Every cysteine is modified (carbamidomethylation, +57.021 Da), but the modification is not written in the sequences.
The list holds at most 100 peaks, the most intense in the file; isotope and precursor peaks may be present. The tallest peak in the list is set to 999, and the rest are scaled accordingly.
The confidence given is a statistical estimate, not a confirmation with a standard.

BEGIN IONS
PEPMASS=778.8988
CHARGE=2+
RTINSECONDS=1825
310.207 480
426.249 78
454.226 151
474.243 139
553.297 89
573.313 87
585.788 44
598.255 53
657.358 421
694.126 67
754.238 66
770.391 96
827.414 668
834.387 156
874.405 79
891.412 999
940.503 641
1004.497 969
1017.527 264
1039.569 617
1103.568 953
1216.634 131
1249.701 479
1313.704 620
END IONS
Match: DQPIVLGNM[Oxidation]VNNAR
Match confidence: 99%
Not ruled out: nothing close
PTMs: oxidation on M9
Formula: C64H109N21O22S
Mass error: +3.4 ppm
Intensity explained: 86%
Residues the ladder does not order: D1-Q2, N8-M9, N11-R14
Annotated peaks: 454.226: b4, 474.243: y4, 553.297: b5, 573.313: y5, 657.358: y12++, 770.391: precursor-NH3++, 827.414: y8-CH4SO, 834.387: y7, 891.412: y8, 940.503: y9-CH4SO, 1004.497: y9, 1039.569: y10-CH4SO, 1103.568: y10, 1216.634: y11, 1249.701: y12-CH4SO, 1313.704: y12

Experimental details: The biological material was derived from Arabidopsis thaliana. Digestion protease: trypsin. Instrument used: Q Exactive.